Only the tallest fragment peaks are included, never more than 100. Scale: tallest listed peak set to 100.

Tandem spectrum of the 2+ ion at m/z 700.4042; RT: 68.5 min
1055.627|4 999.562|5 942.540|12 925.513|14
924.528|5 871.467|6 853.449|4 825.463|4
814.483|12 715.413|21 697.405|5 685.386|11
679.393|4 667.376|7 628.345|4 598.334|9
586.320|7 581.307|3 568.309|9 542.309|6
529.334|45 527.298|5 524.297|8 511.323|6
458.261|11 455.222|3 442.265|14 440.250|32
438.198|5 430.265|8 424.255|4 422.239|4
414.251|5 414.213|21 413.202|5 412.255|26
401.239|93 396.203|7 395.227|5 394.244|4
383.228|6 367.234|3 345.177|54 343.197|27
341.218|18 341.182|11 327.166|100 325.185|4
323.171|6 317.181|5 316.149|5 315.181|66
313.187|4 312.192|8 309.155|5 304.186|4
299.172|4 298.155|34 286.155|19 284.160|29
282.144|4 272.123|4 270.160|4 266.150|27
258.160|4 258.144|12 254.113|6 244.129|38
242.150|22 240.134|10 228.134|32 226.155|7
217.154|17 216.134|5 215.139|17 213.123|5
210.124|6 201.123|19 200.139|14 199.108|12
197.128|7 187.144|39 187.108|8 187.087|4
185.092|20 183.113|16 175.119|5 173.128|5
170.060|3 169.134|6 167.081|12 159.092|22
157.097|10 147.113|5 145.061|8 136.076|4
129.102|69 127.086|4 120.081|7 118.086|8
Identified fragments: {"y1": 118.09, "y2": 217.15, "y3": 304.19, "y4": 401.24, "y5": 529.33, "y6": 715.41, "y7": 814.48, "y8": 942.54, "y9": 1055.63, "b2": 145.06, "b3": 244.13, "b4": 345.18, "b5": 458.26, "b6": 586.32, "b7": 685.39, "b8": 871.47, "b9": 999.56, "y4-H2O": 383.23, "y5-H2O": 511.32, "y6-H2O": 697.41, "y8-H2O": 924.53, "y8-NH3": 925.51, "b4-H2O": 327.17, "b5-H2O": 440.25, "b6-H2O": 568.31, "b7-H2O": 667.38, "b8-H2O": 853.45, "a3": 216.13, "a4": 317.18, "a5": 430.27, "int(GV-CO)": 129.10, "int(GV)": 157.10, "int(PS-H2O)": 167.08, "int(VT-CO)": 173.13, "int(VT-H2O)": 183.11, "int(PS)": 185.09, "int(SV)": 187.11, "int(TI-CO)": 187.14, "int(TI-H2O)": 197.13, "int(QV-CO)": 200.14, "int(VT)": 201.12, "int(TI)": 215.14, "int(KP)": 226.16, "int(QV)": 228.13, "int(GVT-H2O)": 240.13, "int(IQ)": 242.15, "int(GVT)": 258.14, "int(VW-CO)": 258.16, "int(PSV-H2O)": 266.15, "int(PSV)": 284.16, "int(VW)": 286.16, "int(KPS)": 313.19, "int(WK)": 315.18, "int(TIQ-H2O)": 325.19, "int(IQV)": 341.22, "int(TIQ)": 343.20, "int(KPSV)": 412.26, "int(QVW)": 414.21, "int(VWK)": 414.25, "int(VTIQ)": 442.27, "int(IQVW)": 527.30, "int(QVWK)": 542.31, "imm(W)": 159.09}
Rank 1: SGVTIQVWKPSVV
How sure: firm
Modifications: none | Mass error: +4.8 ppm | Share of listed intensity explained: 84% | Bond coverage: 11 of 12 | Organism: Homo sapiens | Order not shown by the fragments: S1-G2

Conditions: organism=Homo sapiens. Recorded for this sample: clinical group: histologically normal; time: adult; material: rectum; extract: basic reversed-phase peptide fractionation; method: basic reversed-phase fractionation, LTQ Orbitrap Elite; fraction: 21. Fragmentation | HCD.